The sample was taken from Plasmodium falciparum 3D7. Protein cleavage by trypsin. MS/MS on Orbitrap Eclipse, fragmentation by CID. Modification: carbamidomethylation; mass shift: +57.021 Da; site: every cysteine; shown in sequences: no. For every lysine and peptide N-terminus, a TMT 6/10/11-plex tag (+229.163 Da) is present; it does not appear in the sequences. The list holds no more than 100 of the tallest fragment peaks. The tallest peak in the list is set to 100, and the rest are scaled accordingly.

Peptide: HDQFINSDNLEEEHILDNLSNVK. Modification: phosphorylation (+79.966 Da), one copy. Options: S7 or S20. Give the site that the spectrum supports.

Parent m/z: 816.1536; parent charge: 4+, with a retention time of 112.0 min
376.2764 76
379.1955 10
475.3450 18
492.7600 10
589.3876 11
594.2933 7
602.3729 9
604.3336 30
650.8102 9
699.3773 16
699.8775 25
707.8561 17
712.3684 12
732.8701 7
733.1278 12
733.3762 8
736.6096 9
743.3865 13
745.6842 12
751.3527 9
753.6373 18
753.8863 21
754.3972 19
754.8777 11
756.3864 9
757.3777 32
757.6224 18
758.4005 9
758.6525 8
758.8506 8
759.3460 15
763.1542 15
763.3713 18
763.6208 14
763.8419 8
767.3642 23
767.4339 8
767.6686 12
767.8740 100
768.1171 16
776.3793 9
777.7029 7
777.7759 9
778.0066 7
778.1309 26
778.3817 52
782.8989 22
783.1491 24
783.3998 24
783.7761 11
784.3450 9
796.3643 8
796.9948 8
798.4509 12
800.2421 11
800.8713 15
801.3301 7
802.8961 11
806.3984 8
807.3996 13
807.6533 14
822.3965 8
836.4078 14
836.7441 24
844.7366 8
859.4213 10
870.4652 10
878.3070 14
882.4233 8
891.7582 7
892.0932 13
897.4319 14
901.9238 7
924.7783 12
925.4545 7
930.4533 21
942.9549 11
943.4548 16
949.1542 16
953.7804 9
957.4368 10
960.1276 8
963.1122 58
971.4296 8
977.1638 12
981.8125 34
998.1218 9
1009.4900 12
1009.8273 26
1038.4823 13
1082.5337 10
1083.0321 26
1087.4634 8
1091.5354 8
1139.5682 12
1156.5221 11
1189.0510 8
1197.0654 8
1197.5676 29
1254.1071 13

Modification at S20 explains b9²⁺ at 650.8102, y4 at 756.3864 and b16²⁺ at 1082.5337; modification at S7 does not. The modification is placed on S20, which gives HDQFINSDNLEEEHILDNLS(ph)NVK.

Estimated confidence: secure, 99%
Fragment ions: 376.2764 [y1] | 475.3450 [y2] | 589.3876 [y3] | 756.3864 [y4] | 757.3777 [b4] | 379.1955 [b4²⁺] | 870.4652 [b5] | 492.7600 [b6²⁺] | 650.8102 [b9²⁺] | 1082.5337 [b16²⁺] | 1197.0654 [b18²⁺] | 1083.0321 [b16²⁺ M+1]